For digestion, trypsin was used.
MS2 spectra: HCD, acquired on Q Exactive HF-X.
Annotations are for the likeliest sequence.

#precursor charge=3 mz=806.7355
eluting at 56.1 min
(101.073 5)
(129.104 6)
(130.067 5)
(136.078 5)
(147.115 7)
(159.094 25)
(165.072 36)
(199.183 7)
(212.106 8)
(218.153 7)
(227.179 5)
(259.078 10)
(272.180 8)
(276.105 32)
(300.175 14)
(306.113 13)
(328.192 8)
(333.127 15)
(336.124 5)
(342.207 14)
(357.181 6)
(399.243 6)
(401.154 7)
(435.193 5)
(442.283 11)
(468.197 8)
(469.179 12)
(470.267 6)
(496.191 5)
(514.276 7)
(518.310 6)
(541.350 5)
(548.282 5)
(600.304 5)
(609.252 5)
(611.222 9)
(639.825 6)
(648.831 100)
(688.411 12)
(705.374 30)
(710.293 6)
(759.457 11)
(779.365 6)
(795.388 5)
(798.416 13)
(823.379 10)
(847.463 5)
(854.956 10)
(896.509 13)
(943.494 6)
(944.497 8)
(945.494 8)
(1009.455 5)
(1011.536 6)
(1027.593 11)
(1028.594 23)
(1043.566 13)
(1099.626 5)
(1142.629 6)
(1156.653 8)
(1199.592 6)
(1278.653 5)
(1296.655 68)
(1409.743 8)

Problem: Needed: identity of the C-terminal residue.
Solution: That is lysine (K).

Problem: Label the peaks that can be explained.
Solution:
- 101.07: immonium Q
- 129.10: y1-H2O
- 136.08: immonium Y
- 147.12: y1
- 159.09: immonium W
- 212.11: b2-CH4SO
- 218.15: y2
- 259.08: b2-NH3
- 272.18: internal LW-CO
- 276.11: b2
- 300.18: internal LW
- 328.19: internal DVL
- 333.13: b3
- 336.12: internal GYD
- 399.24: internal VLW
- 401.15: internal PGMD
- 435.19: internal GYDV
- 468.20: a4
- 496.19: b4
- 514.28: internal DVLW
- 600.30: y12(2+)
- 609.25: internal PGMDHA
- 611.22: b5
- 639.83: y13-H2O(2+)
- 648.83: y13(2+)
- 688.41: y7
- 705.37: y14(2+)
- 710.29: b6
- 798.42: y15(2+)
- 823.38: b7
- 854.96: y16(2+)
- 896.51: y9
- 1009.46: b8
- 1011.54: y10
- 1199.59: y12
- 1278.65: y13-H2O
- 1296.66: y13
- 1409.74: y14

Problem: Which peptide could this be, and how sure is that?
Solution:
1) M(ox)QGYDVLWLPGMDHAGIATQAK [firm, 99%]

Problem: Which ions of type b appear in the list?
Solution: b2, b3, b4, b5, b6, b7 and b8.